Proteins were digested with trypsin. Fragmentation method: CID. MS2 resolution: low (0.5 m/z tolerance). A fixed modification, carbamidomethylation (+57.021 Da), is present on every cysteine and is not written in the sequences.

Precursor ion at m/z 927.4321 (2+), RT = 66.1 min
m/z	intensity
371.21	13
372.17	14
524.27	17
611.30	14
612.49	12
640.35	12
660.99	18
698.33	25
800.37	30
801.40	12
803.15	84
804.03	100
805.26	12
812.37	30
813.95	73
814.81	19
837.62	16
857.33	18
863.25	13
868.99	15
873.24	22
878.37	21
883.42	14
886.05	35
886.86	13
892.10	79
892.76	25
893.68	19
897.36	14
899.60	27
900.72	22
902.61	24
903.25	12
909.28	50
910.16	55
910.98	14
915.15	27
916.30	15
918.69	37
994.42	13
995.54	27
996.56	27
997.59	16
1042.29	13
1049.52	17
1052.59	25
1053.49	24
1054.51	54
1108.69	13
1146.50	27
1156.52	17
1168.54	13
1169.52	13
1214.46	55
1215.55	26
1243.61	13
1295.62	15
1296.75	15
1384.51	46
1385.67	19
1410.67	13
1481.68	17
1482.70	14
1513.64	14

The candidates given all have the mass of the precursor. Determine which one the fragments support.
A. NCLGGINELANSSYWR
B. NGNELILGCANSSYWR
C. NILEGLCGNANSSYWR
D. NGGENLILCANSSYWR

Option: C; peptide: NILEGLCGNANSSYWR. How many b and y ions match? 9 for A, 8 for B, 17 for C and 8 for D.

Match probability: 0.99
Explained peaks:
  524.27 y3
  611.30 y4
  698.33 y5
  812.37 y6
  883.42 y7
  1054.51 y9
  1214.46 y10
  1384.51 y12
  1513.64 y13
  813.95 y14²⁺
  640.35 b6
  800.37 b7
  857.33 b8
  1156.52 b11
  1243.61 b12
  918.69 p-H2O²⁺
  801.40 b7+i
  1215.55 y10+i
  1385.67 y12+i